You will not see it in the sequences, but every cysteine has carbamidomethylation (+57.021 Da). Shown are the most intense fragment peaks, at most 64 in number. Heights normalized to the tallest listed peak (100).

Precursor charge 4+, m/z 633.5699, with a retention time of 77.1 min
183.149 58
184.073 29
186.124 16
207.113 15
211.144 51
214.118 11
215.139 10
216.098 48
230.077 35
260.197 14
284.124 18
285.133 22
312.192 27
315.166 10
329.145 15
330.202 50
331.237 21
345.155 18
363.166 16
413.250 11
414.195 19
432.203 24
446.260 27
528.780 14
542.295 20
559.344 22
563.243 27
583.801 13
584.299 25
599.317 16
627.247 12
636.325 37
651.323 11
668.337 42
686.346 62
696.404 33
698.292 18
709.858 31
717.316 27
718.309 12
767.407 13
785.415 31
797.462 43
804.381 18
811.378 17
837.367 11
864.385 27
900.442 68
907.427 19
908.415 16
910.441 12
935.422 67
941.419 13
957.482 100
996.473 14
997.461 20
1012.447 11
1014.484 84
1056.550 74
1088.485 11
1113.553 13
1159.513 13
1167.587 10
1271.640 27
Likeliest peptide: KVNAEGSVDNVFSQVCTHLDALK
Estimated probability: 99%
Calculated monoisotopic mass: 2530.2486 Da; Error: +0.8 ppm; Bonds covered: 16 of 22; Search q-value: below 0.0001; Taxon: Ovis aries; Residues whose order the peaks leave open: K1-A4, S13-Q14, C16-T17, L22-K23
Peak labels: [(260.197, "y2"), (331.237, "y3"), (446.260, "y4"), (559.344, "y5"), (696.404, "y6"), (957.482, "y8"), (1056.550, "y9"), (528.780, "y9²⁺"), (1271.640, "y11"), (636.325, "y11²⁺"), (709.858, "y12²⁺"), (413.250, "b4"), (542.295, "b5"), (599.317, "b6"), (686.346, "b7"), (785.415, "b8"), (900.442, "b9"), (1014.484, "b10"), (1113.553, "b11"), (1167.587, "y10-NH3"), (583.801, "y10-H2O²⁺"), (584.299, "y10-NH3²⁺"), (211.144, "b2-NH3"), (668.337, "b7-H2O"), (767.407, "b8-H2O"), (996.473, "b10-H2O"), (997.461, "b10-NH3"), (186.124, "int. VN-CO"), (214.118, "int. VN"), (216.098, "int. SQ"), (230.077, "int. DN"), (315.166, "int. SQV"), (329.145, "int. VDN"), (345.155, "int. FSQ-H2O"), (363.166, "int. FSQ"), (414.195, "int. VNAE")]

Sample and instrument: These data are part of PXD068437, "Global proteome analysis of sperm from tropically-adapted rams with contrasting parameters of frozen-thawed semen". The sample originates from Ovis aries. Washed sperm lysed in urea buffer, acetone-precipitated, reduced with DTT, alkylated with iodoacetamide, trypsin digested, C18 desalted; nano-UHPLC C18 with 170 min gradient, Q Exactive Plus, positive-mode DDA top-20 HCD, technical duplicates. Enzyme used for proteolysis: trypsin. MS instrument: Q Exactive Plus.